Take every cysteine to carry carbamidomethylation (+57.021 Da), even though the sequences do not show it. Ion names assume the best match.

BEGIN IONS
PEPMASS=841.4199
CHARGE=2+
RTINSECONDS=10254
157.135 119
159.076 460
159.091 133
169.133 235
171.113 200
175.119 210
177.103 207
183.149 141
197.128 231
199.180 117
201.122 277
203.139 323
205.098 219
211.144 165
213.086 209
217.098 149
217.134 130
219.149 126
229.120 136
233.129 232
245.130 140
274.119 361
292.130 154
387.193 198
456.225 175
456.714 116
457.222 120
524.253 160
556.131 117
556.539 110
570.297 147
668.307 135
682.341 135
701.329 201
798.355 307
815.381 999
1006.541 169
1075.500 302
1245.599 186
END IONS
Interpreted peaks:
y2 +AL 203.139
b2 +FP 245.130
b5 +DPL 570.297
b6 +M 701.329
b7 +N 815.381
b9 +PY 1075.500
b11 +LG 1245.599
b7-NH3 798.355
a2 217.134
int(GFS-H2O) 274.119
int(GFS) 292.130
int(PDPLMN) 668.307
Peptide call: FPDPLMNPYLGFSAL (prob. 0.99)
Modifications: none; Chemical formula: C81H116N16O21S; Error: +1.8 ppm; Backbone bonds with an ion: 7 of 14; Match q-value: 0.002; Protein's organism: Cupriavidus metallidurans

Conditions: The sample comes from Cupriavidus metallidurans CH34. Conditions of this sample: medium: Tris-buffered mineral salt medium with sodium gluconate. The protease here was trypsin. Run on Orbitrap Exploris 480, fragmented with HCD.